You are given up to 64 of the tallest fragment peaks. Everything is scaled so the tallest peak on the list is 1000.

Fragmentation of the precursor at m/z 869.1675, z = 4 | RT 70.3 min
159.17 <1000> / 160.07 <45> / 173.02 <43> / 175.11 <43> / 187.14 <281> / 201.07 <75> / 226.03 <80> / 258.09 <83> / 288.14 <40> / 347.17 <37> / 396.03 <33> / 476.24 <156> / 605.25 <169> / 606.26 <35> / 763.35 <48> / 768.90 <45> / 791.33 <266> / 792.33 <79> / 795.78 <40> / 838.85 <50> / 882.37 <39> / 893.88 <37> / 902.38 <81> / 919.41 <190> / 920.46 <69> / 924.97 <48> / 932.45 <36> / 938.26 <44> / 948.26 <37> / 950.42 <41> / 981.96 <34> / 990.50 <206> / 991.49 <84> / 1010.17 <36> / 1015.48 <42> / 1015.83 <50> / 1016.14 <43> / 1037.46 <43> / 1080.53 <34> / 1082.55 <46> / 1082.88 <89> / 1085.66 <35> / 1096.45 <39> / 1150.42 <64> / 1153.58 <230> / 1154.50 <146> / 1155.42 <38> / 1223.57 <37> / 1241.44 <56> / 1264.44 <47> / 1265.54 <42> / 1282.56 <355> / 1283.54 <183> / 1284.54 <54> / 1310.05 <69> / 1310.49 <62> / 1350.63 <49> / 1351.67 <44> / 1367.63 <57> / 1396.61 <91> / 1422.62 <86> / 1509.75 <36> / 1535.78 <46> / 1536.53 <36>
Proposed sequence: SVAESPQLHEEESLKEQLR[+0.9840]EYAQWEEATR
Conf.: 0.30
Also possible: SVAESPQ[+0.9840]LHEEESLKEQLREYAQWEEATR (0.25); SVAESPQLHEEESLKEQ[+0.9840]LREYAQWEEATR (0.15); SVAESPQLHEEESLKEQLREYAQ[+0.9840]WEEATR (0.10)
Measured neutral mass: 3472.641 Da
Fragment matches, taking the likeliest candidate:
159.17	immonium W
175.11	y1
187.14	b2
258.09	b3
347.17	y3
476.24	y4
605.25	y5
606.26	y5 iso1
768.90	b14^2
791.33	y6
792.33	y6 iso1
902.38	y7-17
919.41	y7
920.46	y7 iso1
932.45	b9-17
990.50	y8
991.49	y8 iso1
1153.58	y9
1154.50	y9 iso1
1282.56	y10
1283.54	y10 iso1
1422.62	y11-17

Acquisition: Protease for the digest: trypsin. The data were collected using HCD fragmentation. MS2 resolution: low (0.5 m/z tolerance).